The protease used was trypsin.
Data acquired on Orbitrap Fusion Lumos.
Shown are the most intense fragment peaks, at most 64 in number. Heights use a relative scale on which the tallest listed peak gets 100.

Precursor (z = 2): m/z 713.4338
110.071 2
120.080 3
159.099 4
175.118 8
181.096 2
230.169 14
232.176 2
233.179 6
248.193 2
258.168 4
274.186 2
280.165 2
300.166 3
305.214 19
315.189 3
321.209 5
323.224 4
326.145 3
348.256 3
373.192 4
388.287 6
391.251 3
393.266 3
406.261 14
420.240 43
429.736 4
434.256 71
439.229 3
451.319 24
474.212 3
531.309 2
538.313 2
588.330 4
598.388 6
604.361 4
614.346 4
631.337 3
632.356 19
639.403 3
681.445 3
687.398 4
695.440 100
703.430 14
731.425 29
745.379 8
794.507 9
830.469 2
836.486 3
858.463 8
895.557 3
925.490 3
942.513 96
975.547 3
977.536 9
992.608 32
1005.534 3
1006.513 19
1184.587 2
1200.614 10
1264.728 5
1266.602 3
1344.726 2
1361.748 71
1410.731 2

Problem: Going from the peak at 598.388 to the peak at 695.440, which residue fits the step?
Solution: The residue matching the gap of 97.052 is proline (P), residue mass 97.053.

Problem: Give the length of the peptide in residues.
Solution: Number of residues: 7.

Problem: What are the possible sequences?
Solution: [TMTpro]-EPTVPFK[TMTpro] - very strong, 99%

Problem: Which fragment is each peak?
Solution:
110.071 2 n/a
120.080 3 Imm-F
159.099 4 n/a
175.118 8 n/a
181.096 2 n/a
230.169 14 n/a
232.176 2 n/a
233.179 6 n/a
248.193 2 n/a
258.168 4 n/a
274.186 2 n/a
280.165 2 n/a
300.166 3 n/a
305.214 19 intact tag
315.189 3 n/a
321.209 5 n/a
323.224 4 n/a
326.145 3 n/a
348.256 3 n/a
373.192 4 n/a
388.287 6 n/a
391.251 3 n/a
393.266 3 n/a
406.261 14 a1
420.240 43 n/a
429.736 4 n/a
434.256 71 b1
439.229 3 n/a
451.319 24 y1
474.212 3 n/a
531.309 2 b2
538.313 2 n/a
588.330 4 n/a
598.388 6 y2
604.361 4 a3
614.346 4 b3-H2O
631.337 3 n/a
632.356 19 b3
639.403 3 n/a
681.445 3 n/a
687.398 4 n/a
695.440 100 y3
703.430 14 a4
731.425 29 b4
745.379 8 n/a
794.507 9 y4
830.469 2 n/a
836.486 3 n/a
858.463 8 n/a
895.557 3 y5
925.490 3 n/a
942.513 96 n/a
975.547 3 b6
977.536 9 n/a
992.608 32 y6
1005.534 3 n/a
1006.513 19 n/a
1184.587 2 n/a
1200.614 10 n/a
1264.728 5 n/a
1266.602 3 n/a
1344.726 2 n/a
1361.748 71 n/a
1410.731 2 n/a